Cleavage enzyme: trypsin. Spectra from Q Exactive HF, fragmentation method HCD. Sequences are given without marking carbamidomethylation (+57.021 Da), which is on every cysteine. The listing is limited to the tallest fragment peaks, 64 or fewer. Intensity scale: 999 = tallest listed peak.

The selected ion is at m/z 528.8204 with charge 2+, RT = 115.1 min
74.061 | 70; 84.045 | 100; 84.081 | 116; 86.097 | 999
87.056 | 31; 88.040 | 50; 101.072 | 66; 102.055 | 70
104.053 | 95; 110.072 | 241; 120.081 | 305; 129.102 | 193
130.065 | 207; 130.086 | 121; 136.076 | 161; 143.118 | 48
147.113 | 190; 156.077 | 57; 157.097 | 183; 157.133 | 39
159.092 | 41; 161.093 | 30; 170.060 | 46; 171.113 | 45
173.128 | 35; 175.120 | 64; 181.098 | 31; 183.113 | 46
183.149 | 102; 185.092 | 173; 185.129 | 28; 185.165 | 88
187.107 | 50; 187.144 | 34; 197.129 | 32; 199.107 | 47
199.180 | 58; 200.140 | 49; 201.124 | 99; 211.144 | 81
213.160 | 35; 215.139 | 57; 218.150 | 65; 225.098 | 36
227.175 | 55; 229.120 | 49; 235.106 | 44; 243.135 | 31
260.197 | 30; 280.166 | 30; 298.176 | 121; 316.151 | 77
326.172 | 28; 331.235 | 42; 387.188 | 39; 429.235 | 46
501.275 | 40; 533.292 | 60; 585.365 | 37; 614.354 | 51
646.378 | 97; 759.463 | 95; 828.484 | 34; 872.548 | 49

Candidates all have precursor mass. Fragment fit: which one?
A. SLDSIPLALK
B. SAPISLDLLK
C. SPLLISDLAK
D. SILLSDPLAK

C = SPLLISDLAK.

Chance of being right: 99%
Assigned peaks: 147.11 -> y1 | 218.15 -> y2 | 331.24 -> y3 | 533.29 -> y5 | 646.38 -> y6 | 759.46 -> y7 | 872.55 -> y8 | 185.09 -> b2 | 298.18 -> b3 | 129.10 -> y1-H2O | 130.09 -> y1-NH3 | 200.14 -> y2-H2O | 201.12 -> y2-NH3 | 429.24 -> y4-NH3 | 280.17 -> b3-H2O | 157.10 -> a2 | 157.13 -> LA-CO internal | 183.15 -> PL-CO internal | 185.13 -> LA internal | 199.18 -> LL-CO internal | 211.14 -> PL internal | 227.18 -> LL internal | 229.12 -> DL internal | 316.15 -> ISD internal | 387.19 -> SDLA internal | 84.08 -> immonium K-NH3 | 86.10 -> immonium L/I | 88.04 -> immonium D